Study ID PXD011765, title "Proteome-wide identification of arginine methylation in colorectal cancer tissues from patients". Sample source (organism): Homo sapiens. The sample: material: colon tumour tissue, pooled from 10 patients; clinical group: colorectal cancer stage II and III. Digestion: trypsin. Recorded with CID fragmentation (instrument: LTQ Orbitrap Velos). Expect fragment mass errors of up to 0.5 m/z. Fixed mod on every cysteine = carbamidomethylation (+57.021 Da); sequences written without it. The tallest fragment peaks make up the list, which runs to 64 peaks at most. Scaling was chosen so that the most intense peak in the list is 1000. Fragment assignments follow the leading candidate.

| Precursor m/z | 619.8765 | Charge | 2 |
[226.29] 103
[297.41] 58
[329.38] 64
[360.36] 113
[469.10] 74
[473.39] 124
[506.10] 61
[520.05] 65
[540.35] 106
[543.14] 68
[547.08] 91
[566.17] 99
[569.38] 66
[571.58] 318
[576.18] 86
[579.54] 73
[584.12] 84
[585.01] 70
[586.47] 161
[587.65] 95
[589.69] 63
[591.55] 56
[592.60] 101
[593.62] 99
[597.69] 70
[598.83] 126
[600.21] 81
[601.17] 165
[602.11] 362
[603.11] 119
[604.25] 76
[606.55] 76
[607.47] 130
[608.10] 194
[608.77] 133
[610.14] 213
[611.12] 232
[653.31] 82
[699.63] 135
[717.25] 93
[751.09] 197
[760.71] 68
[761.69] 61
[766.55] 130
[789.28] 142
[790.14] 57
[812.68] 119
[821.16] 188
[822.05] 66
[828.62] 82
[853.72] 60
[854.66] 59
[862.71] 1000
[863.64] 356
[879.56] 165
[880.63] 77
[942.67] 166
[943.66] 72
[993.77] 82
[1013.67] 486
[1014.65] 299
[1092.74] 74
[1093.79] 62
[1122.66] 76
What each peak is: 360.36 (y3 +NVK) | 473.39 (y4 +I) | 586.47 (y5 +L) | 699.63 (y6 +L) | 828.62 (y7 +E) | 942.67 (y8 +N) | 1013.67 (y9 +A) | 571.58 (y10++ +K) | 226.29 (b2 +PK) | 297.41 (b3 +A) | 540.35 (b5 +NE) | 653.31 (b6 +L) | 766.55 (b7 +L) | 879.56 (b8 +I) | 993.77 (b9 +N) | 1092.74 (b10 +V) | 547.08 (b10++) | 569.38 (y5-NH3) | 611.12 (precursor-H2O++) | 880.63 (b8 iso1) | 943.66 (y8 iso1) | 1014.65 (y9 iso1) | 1093.79 (b10 iso1)
Plausible peptides: {"PKANELLINVK": 0.99}
Modifications: none
Elemental formula: C56H99N15O16
Calculated mass: 1237.7394 Da
Error: -0.8 ppm
Bonds covered: 10 of 10
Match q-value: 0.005
Source protein: Alcohol dehydrogenase 1 (ADH1, P00330)
Species: Saccharomyces cerevisiae
Neutral mass: 1237.738 Da
Stretches of unproven order: none